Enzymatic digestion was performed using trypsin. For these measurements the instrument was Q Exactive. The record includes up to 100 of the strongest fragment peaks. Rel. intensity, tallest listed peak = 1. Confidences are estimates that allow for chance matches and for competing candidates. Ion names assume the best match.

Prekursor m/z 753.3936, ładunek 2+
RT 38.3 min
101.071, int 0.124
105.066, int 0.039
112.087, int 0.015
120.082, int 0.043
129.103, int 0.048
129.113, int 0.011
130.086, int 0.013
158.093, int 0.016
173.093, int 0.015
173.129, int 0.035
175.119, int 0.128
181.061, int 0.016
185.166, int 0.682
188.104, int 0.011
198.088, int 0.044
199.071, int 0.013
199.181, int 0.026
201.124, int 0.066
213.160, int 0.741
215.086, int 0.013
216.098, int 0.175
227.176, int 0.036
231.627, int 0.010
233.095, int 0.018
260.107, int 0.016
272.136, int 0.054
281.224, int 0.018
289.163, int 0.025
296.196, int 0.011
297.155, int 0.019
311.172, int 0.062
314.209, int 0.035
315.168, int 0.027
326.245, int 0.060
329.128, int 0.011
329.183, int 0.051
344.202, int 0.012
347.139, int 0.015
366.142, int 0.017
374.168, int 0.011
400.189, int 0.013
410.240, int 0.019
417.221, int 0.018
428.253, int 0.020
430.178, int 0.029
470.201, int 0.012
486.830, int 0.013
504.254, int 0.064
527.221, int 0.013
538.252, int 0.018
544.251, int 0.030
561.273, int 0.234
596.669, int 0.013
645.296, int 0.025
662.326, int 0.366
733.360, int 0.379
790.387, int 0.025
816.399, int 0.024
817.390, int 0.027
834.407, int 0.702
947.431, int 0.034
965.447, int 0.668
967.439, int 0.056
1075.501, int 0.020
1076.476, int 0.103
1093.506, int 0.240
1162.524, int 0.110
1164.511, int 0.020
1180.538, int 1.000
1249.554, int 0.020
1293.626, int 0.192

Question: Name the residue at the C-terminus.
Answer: R = arginine.

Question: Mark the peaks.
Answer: 175.119 = y(1)+, 289.163 = y(2)+, 417.221 = y(3)+, 504.254 = y(4)+, 561.273 = y(5)+, 662.326 = y(6)+, 733.360 = y(7)+, 834.407 = y(8)+, 965.447 = y(9)+, 1093.506 = y(10)+, 1180.538 = y(11)+, 1293.626 = y(12)+, 213.160 = b(2)+, 326.245 = b(3)+, 158.093 = y(1)-NH3+, 272.136 = y(2)-NH3+, 544.251 = y(5)-NH3+, 645.296 = y(6)-NH3+, 816.399 = y(8)-H2O+, 817.390 = y(8)-NH3+, 947.431 = y(9)-H2O+, 1075.501 = y(10)-H2O+, 1076.476 = y(10)-NH3+, 538.252 = y(10)-H2O++, 1162.524 = y(11)-H2O+, 185.166 = a(2)+, 173.093 = TA internal, 173.129 = IS-CO internal, 188.104 = SQ-CO internal, 198.088 = SQ-H2O internal, 199.181 = LI-CO internal, 201.124 = IS internal, 215.086 = MT-H2O internal, 216.098 = SQ internal, 227.176 = LI internal, 233.095 = MT internal, 260.107 = QM internal, 296.196 = LIS-H2O internal, 311.172 = ISQ-H2O internal, 314.209 = LIS internal, 329.128 = SQM-H2O internal, 329.183 = ISQ internal, 347.139 = SQM internal, 374.168 = TGSQ internal, 101.071 = Q immonium, 112.087 = R-NH3 immonium, 129.113 = R immonium

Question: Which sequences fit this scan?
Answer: VLISQMTATGSQNR [confident, 99%]

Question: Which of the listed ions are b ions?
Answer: b2 and b3.

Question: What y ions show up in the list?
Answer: y1, y2, y3, y4, y5, y6, y7, y8, y9, y10, y11 and y12.